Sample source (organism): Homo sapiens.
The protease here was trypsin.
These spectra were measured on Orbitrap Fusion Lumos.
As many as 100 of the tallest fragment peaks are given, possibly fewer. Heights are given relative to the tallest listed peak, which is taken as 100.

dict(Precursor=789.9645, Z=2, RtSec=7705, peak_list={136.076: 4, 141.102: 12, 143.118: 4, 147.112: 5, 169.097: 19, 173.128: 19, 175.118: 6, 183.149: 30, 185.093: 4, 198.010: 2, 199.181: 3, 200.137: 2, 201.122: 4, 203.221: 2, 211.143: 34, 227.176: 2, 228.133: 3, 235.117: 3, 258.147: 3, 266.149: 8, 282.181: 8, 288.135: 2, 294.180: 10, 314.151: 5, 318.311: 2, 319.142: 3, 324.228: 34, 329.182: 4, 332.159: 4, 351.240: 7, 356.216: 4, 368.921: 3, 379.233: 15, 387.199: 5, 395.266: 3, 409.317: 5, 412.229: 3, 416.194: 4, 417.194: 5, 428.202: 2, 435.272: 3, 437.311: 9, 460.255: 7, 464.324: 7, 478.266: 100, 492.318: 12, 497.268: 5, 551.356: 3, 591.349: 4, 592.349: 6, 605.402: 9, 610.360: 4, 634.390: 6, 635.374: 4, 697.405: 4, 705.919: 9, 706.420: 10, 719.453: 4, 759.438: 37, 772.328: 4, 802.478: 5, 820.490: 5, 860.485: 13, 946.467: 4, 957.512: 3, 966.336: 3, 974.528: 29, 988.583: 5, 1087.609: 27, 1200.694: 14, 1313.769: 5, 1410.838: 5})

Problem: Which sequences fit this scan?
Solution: PAPLLLNTPAIPSFK
ID confidence: very high
Could also be: -

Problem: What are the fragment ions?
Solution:
147.112 y1
294.180 y2
478.266 y4
591.349 y5
759.438 y7
860.485 y8
974.528 y9
1087.609 y10
1200.694 y11
1313.769 y12
1410.838 y13
705.919 y13 2+
169.097 b2
266.149 b3
379.233 b4
492.318 b5
605.402 b6
820.490 b8
988.583 b10
460.255 y4-H2O
697.405 y13-NH3 2+
802.478 b8-H2O
141.102 a2
351.240 a4
464.324 a5
183.149 int(PL-CO)
185.093 int(PS)
199.181 int(LL-CO)
200.137 int(LN-CO)
211.143 int(PL)
227.176 int(LL)
228.133 int(LN)
282.181 int(APL)
314.151 int(PSF-H2O)
324.228 int(PLL)
329.182 int(LNT)
332.159 int(PSF)
395.266 int(APLL)
437.311 int(PLLL)
551.356 int(PLLLN)
706.420 y13 2+ isotope

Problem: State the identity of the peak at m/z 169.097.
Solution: m/z 169.097, ion b2, the first 2 residues (PA), charge 1+.

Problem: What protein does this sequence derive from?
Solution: Alpha-methylacyl-CoA racemase (AMACR, Q9UHK6), residues 327 to 341.

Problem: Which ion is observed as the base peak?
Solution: Ion: y4. m/z: 478.266. Corresponds to the last 4 residues (PSFK), charge 1+.

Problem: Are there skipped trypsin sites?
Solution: Missed sites: 0.